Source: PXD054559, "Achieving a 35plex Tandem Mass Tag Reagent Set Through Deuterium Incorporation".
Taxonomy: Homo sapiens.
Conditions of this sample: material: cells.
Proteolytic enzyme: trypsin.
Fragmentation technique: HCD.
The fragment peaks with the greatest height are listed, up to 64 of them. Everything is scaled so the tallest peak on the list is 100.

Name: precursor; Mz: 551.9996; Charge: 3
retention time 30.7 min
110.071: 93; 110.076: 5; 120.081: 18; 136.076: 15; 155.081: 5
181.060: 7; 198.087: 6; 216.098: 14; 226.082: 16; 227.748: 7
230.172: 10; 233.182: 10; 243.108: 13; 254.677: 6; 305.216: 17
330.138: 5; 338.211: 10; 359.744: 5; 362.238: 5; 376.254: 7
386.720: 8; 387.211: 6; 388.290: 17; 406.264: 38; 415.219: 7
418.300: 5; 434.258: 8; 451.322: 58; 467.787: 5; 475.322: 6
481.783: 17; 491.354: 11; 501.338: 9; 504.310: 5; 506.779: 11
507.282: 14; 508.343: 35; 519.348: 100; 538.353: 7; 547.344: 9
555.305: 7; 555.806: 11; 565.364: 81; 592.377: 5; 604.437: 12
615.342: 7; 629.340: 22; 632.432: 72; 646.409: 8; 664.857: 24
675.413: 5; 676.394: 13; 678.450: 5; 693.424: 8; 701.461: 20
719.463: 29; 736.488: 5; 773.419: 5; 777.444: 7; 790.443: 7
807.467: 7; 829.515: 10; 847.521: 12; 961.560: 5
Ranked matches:
- (+304.21)-TLLSQNQGGK(+304.21) [very high, 99%]
Elemental formula: C59[13C]14H126N16[15N]4O22 | Calculated monoisotopic mass: 1652.9707 Da | Precursor error: +3.8 ppm | From protein: Glutathione S-transferase P (GSTP1, P09211) | Residues: 132-141 | Precursor neutral mass: 1652.977 Da
Interpreted peaks:
110.071: 93 <n/a>; 110.076: 5 <n/a>; 120.081: 18 <n/a>; 136.076: 15 <n/a>; 155.081: 5 <n/a>
181.060: 7 <n/a>; 198.087: 6 <int SQ-18>; 216.098: 14 <int SQ>; 226.082: 16 <n/a>; 227.748: 7 <n/a>
230.172: 10 <n/a>; 233.182: 10 <n/a>; 243.108: 13 <int QN>; 254.677: 6 <y2^2>; 305.216: 17 <tag ion>
330.138: 5 <n/a>; 338.211: 10 <n/a>; 359.744: 5 <n/a>; 362.238: 5 <n/a>; 376.254: 7 <n/a>
386.720: 8 <n/a>; 387.211: 6 <n/a>; 388.290: 17 <n/a>; 406.264: 38 <b1>; 415.219: 7 <n/a>
418.300: 5 <n/a>; 434.258: 8 <n/a>; 451.322: 58 <y1>; 467.787: 5 <n/a>; 475.322: 6 <n/a>
481.783: 17 <n/a>; 491.354: 11 <a2>; 501.338: 9 <b2-18>; 504.310: 5 <n/a>; 506.779: 11 <n/a>
507.282: 14 <n/a>; 508.343: 35 <y2>; 519.348: 100 <b2>; 538.353: 7 <n/a>; 547.344: 9 <n/a>
555.305: 7 <n/a>; 555.806: 11 <n/a>; 565.364: 81 <y3>; 592.377: 5 <n/a>; 604.437: 12 <a3>
615.342: 7 <n/a>; 629.340: 22 <n/a>; 632.432: 72 <b3>; 646.409: 8 <n/a>; 664.857: 24 <n/a>
675.413: 5 <y4-18>; 676.394: 13 <y4-17>; 678.450: 5 <n/a>; 693.424: 8 <y4>; 701.461: 20 <n/a>
719.463: 29 <b4>; 736.488: 5 <n/a>; 773.419: 5 <n/a>; 777.444: 7 <n/a>; 790.443: 7 <y5-17>
807.467: 7 <y5>; 829.515: 10 <b5-18>; 847.521: 12 <b5>; 961.560: 5 <b6>